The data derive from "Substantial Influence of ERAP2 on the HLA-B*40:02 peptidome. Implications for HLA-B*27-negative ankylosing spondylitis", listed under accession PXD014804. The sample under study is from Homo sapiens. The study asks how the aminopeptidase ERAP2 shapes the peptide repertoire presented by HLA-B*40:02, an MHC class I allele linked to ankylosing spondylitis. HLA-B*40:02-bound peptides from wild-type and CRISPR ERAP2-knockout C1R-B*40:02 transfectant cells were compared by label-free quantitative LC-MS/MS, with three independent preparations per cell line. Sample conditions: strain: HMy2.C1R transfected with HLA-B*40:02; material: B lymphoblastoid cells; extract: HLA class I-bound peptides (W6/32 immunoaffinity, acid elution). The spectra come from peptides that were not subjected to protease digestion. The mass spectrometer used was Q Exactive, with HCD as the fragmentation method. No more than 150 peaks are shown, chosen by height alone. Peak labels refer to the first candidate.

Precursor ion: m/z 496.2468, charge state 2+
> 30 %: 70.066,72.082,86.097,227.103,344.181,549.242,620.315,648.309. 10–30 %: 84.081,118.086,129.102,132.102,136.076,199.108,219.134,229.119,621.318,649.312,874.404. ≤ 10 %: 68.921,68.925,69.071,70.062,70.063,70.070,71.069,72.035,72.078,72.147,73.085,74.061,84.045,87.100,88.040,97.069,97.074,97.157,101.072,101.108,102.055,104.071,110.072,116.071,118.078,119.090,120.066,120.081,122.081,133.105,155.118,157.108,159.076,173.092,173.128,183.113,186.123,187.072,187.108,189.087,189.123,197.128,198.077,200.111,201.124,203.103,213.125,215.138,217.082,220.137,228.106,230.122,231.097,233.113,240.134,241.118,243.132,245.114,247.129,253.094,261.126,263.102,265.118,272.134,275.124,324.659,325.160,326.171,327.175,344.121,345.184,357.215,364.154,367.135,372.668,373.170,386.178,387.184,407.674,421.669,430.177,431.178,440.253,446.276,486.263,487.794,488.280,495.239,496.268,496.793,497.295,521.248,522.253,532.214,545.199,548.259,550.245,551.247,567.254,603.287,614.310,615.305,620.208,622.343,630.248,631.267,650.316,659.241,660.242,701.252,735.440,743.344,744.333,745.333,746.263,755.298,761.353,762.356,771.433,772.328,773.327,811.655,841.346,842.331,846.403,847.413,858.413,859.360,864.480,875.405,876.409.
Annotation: 70.066 = Imm-P, 71.069 = Imm-P M+1, 72.082 = Imm-V, 73.085 = Imm-V M+1, 84.045 = Imm-E-H2O, 88.040 = Imm-D, 102.055 = Imm-E, 118.086 = y1, 119.090 = y1 M+1, 136.076 = Imm-Y, 197.128 = internal-VP, 199.108 = internal-PE-CO, 200.111 = internal-PE-CO M+1, 227.103 = internal-PE, 228.106 = internal-PE M+1, 229.119 = y2-H2O, 230.122 = y2-H2O M+1, 247.129 = y2, 272.134 = b2, 275.124 = b4 2+, 324.659 = b5 2+, 325.160 = b5 2+ M+1, 326.171 = y3-H2O, 327.175 = y3-H2O M+1, 344.181 = y3, 345.184 = y3 M+1, 386.178 = b3, 387.184 = b3 M+1, 521.248 = a4, 522.253 = a4 M+1, 532.214 = b4-NH3, 549.242 = b4, 550.245 = b4 M+1, 551.247 = b4 M+2, 620.315 = a5, 621.318 = a5 M+1, 648.309 = b5, 649.312 = b5 M+1, 650.316 = b5 M+2, 874.404 = b7, 875.405 = b7 M+1, 876.409 = b7 M+2
First choice: RDNYVPEV (confidence 0.99)
PTMs: none
Precursor error: +2.0 ppm
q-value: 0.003
Species: Homo sapiens
Measured neutral mass: 990.479 Da
Order not fixed by the main ion series: R1-D2